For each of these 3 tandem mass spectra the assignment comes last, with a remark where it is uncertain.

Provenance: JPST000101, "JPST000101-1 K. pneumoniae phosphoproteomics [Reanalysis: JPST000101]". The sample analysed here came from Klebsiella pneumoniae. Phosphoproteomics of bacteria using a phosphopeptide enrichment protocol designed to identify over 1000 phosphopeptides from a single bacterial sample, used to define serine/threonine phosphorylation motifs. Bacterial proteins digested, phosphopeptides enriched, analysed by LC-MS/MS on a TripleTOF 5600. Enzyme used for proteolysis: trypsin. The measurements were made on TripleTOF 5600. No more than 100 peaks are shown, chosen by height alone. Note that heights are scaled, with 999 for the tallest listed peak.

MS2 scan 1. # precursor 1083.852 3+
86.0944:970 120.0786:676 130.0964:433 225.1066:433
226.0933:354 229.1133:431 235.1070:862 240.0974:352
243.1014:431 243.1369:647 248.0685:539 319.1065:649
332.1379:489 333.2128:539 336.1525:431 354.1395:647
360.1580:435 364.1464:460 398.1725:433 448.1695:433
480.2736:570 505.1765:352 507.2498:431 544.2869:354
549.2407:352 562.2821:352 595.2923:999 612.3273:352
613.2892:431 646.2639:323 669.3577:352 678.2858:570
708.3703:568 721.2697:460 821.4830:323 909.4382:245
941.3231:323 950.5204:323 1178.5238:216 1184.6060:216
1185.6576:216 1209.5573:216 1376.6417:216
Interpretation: IQENQNVTVSC[Carbamidomethyl]AEGDTGYVYAELLDFSVK (confidence 0.60)
Matched peaks: 86.09 (immonium L/I) | 120.08 (immonium F) | 319.11 (int(SC[Carbamidomethyl]A)) | 333.21 (y3) | 364.15 (int(YAE)) | 480.27 (y4) | 595.29 (b5-18) | 613.29 (b5) | 821.48 (y7) | 909.44 (b8-18) | 950.52 (y8) | 1184.61 (y10)

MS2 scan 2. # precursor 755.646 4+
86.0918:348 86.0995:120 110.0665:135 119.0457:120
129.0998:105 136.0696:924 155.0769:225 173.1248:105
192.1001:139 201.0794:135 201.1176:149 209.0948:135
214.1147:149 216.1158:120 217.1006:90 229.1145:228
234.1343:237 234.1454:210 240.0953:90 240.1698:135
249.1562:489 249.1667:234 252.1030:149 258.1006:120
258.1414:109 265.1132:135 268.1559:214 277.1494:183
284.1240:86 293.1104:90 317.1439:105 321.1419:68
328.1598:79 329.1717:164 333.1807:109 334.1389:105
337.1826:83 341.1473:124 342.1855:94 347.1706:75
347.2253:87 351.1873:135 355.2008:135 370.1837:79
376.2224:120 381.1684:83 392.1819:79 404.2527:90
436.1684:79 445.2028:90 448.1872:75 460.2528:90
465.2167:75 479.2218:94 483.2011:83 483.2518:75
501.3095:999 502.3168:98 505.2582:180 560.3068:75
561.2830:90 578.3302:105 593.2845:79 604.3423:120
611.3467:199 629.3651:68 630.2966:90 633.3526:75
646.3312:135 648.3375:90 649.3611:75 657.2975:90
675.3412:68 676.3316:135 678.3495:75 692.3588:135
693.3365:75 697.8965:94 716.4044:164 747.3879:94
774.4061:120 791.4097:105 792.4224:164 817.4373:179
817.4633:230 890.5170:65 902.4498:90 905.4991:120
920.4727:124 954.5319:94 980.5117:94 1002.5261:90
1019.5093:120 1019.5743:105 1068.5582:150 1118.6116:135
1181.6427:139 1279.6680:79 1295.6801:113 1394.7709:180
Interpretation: YIVEVVNHNLNVSSTAEGLYTSQPGISK (confidence 0.99)
Explained intensity: 30%
Order taken from the database: Y1-I2, V6-N7, H8-N9, S13-A16, E17-L19, Y20-T21, S27-K28
Matched peaks: 86.10 (immonium L/I) | 234.15 (y2) | 249.16 (a2) | 277.15 (b2) | 347.23 (y3) | 355.20 (int(PGIS)) | 376.22 (b3) | 404.25 (y4) | 501.31 (y5) | 502.32 (y5 iso1) | 505.26 (b4) | 604.34 (b5) | 611.35 (y6-18) | 629.37 (y6) | 648.34 (b11^2) | 716.40 (y7) | 817.44 (b7) | 980.51 (y9) | 1068.56 (b9) | 1181.64 (b10) | 1279.67 (y12) | 1295.68 (b11) | 1394.77 (b12)

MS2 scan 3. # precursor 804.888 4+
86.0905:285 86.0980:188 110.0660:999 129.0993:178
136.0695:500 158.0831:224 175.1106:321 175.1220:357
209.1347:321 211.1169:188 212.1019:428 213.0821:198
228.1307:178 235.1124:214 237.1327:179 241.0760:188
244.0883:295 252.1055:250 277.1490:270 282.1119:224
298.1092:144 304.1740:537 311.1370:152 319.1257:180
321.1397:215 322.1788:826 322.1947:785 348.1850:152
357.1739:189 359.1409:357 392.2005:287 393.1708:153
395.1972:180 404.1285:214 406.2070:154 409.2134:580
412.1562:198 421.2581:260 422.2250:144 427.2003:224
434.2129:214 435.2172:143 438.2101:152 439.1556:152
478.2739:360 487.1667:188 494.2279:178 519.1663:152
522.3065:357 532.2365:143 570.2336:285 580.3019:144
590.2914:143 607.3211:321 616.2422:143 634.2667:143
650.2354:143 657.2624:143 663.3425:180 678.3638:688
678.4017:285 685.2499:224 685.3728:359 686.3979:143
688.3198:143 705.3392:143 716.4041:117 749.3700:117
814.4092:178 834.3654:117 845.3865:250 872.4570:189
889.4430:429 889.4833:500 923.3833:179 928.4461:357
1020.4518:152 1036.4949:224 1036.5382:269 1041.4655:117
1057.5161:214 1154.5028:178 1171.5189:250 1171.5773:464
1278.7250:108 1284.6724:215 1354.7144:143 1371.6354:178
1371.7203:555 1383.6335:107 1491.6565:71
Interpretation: ALHVGEAPNM[Oxidation]IVC[Carbamidomethyl]WGGHSINENEYLYAR (confidence 0.99)
Explained intensity: 29%
Order taken from the database: A1-V4, P8-N9, I11-H17, S18-I19, Y26-A27
Matched peaks: 86.10 (immonium L/I) | 175.12 (y1) | 304.17 (b3-18) | 359.14 (int(PNM[Oxidation])) | 392.20 (y3-17) | 409.21 (y3) | 421.26 (b4) | 478.27 (b5) | 522.31 (y4) | 607.32 (b6) | 678.36 (b7) | 685.37 (y5) | 814.41 (y6) | 889.44 (b9) | 928.45 (y7) | 1036.49 (b10) | 1057.52 (y8) | 1154.50 (y9-17) | 1171.52 (y9) | 1371.64 (y11) | 1491.66 (y12-17)